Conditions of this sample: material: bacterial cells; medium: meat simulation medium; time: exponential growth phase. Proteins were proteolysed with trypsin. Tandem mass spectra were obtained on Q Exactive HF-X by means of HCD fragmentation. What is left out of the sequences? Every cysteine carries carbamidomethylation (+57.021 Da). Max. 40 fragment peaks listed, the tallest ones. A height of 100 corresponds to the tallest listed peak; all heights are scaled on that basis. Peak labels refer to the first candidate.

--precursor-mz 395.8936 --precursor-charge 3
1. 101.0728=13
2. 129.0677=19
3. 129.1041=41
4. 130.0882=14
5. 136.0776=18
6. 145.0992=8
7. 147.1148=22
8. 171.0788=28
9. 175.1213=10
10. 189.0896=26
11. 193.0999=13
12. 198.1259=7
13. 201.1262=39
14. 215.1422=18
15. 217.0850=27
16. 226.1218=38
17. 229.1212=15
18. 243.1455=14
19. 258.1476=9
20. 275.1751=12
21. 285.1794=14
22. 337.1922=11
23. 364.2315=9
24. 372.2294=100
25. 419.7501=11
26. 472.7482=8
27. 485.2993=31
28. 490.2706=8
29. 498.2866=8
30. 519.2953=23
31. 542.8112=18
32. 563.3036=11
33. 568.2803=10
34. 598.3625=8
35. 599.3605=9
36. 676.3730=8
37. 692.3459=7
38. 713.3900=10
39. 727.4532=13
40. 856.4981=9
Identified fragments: y(1) +K 147.1148, y(2) +Q 275.1751, y(3) +P 372.2294, y(6) +NKI 727.4532, y(6)^2 364.2315, y(7) +E 856.4981, y(8)^2 +L 485.2993, y(9)^2 +D 542.8112, b(2) +TD 217.0850, y(1)-H2O 129.1041, y(1)-NH3 130.0882, y(2)-NH3 258.1476, y(7)-H2O^2 419.7501, a(2) 189.0896, int PQ-CO 198.1259, int DL-CO 201.1262, int PQ 226.1218, int DL 229.1212, imm Q 101.0728
Proposed peptides:
1. TDLENKIPQK [98%]
Mods: none
Molecular formula: C51H88N14O18
Calculated mass: 1184.6401 Da
Matched intensity: 63%
Backbone bonds with an ion: 7 of 9
Protein's organism: Carnobacterium maltaromaticum
Measured neutral mass: 1184.659 Da
Residues whose order the peaks leave open: N5-I7